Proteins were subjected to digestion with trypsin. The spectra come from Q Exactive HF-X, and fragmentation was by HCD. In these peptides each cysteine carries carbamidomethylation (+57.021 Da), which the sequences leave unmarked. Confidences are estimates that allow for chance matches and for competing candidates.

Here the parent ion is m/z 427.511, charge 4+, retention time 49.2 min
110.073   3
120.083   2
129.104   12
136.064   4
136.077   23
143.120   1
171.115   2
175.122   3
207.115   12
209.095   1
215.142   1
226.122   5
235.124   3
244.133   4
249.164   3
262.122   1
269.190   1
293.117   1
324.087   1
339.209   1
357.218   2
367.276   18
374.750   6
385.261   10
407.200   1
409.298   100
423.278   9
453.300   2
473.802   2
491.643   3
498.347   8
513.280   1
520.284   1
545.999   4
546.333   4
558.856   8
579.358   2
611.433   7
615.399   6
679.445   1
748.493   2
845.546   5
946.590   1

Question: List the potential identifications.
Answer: AYDKLGITPHIIPIR 0.99

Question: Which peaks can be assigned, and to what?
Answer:
| m/z | ion |
|---|---|
| 175.12 | y1 |
| 385.26 | y3 |
| 498.35 | y4 |
| 611.43 | y5 |
| 748.49 | y6 |
| 374.75 | y6++ |
| 845.55 | y7 |
| 423.28 | y7++ |
| 946.59 | y8 |
| 473.80 | y8++ |
| 558.86 | y10++ |
| 615.40 | y11++ |
| 679.45 | y12++ |
| 453.30 | y12+++ |
| 491.64 | y13+++ |
| 546.00 | y14+++ |
| 207.12 | a2 |
| 357.22 | int(DKL) |
| 407.20 | int(YDK) |
| 520.28 | int(YDKL) |
| 110.07 | H immonium |
| 136.08 | Y immonium |
| 546.33 | y14+++ isotope |

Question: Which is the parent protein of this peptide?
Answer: Peptidase T (pepT, A0A1D2LGF3, Brochothrix thermosphacta), residues 339 to 353.

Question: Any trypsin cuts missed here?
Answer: 1, C-terminal to K4.